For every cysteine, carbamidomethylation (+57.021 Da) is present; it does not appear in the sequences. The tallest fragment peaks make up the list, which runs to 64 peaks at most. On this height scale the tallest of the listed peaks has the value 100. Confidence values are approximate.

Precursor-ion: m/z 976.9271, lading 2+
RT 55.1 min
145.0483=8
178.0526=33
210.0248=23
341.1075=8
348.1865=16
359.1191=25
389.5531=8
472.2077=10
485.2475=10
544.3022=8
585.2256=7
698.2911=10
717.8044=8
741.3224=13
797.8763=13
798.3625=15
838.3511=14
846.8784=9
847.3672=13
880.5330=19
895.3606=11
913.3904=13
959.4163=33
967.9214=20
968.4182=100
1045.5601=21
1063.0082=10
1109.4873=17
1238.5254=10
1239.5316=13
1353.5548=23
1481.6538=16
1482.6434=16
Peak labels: 341.1075: b3-H2O; 348.1865: y3; 359.1191: b3; 472.2077: b4; 485.2475: y4; 698.2911: b6-NH3; 741.3224: y13++; 797.8763: y14++; 838.3511: b15-NH3++; 846.8784: y15-NH3++; 895.3606: b16-NH3++; 913.3904: b8-H2O; 967.9214: parent-H2O++; 968.4182: parent-NH3++; 1109.4873: y10; 1238.5254: y11; 1239.5316: y11 13C; 1353.5548: y12; 1481.6538: y13
Possible identities: {"QDDIKDESSEFSSHSNK": 0.90}
Mods: none; Mass error: +0.1 ppm; Explained intensity: 61%; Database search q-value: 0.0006; Measured neutral mass: 1951.840 Da

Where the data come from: The study's record names Homo sapiens and Mus musculus. The protease here was trypsin. MS/MS acquired on Q Exactive.